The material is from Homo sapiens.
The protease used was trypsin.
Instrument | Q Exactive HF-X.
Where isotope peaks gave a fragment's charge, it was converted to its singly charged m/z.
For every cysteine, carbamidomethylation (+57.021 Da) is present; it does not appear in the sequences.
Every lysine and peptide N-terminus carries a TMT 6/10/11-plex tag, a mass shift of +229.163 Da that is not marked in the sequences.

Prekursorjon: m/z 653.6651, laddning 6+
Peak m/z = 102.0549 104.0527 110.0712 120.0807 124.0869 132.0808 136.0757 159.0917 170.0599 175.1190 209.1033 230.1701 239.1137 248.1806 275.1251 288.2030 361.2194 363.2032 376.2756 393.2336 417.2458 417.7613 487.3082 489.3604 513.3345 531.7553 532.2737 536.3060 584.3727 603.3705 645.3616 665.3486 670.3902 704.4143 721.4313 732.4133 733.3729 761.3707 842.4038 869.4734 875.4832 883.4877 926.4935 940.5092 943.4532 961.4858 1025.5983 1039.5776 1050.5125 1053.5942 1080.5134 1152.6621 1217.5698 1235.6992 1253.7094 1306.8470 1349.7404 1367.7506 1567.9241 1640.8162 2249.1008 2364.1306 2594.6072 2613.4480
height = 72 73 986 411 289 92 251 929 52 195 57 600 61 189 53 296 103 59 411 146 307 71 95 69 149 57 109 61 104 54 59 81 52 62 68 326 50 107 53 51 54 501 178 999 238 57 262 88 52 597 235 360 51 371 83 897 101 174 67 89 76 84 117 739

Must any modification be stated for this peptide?
Yes, this peptide carries deamidation on N24.

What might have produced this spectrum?
YPIEHGIITNWDDMEKIWHHTFYN[Deamidated]ELR (99%)

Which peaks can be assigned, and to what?
| m/z | ion |
|---|---|
| 102.0549 | imm. E |
| 104.0527 | imm. M |
| 110.0712 | imm. H |
| 120.0807 | imm. F |
| 136.0757 | imm. Y |
| 159.0917 | imm. W |
| 175.1190 | y1 |
| 230.1701 | intact tag |
| 239.1137 | int(HT) |
| 275.1251 | int(HH) |
| 288.2030 | y2 |
| 393.2336 | b1 |
| 417.2458 | y3 |
| 487.3082 | int(EK) |
| 531.7553 | y8-H2O(2+) |
| 532.2737 | y4 |
| 603.3705 | b3 |
| 704.4143 | a4 |
| 732.4133 | b4 |
| 733.3729 | int(DMEK) |
| 842.4038 | y6 |
| 869.4734 | b5 |
| 926.4935 | b6 |
| 943.4532 | y7 |
| 1039.5776 | b7 |
| 1080.5134 | y8 |
| 1152.6621 | b8 |
| 1217.5698 | y9 |
| 1235.6992 | b9-H2O |
| 1253.7094 | b9 |
| 1349.7404 | b10-H2O |
| 1367.7506 | b10 |
| 2249.1008 | y15 |
| 2364.1306 | y16 |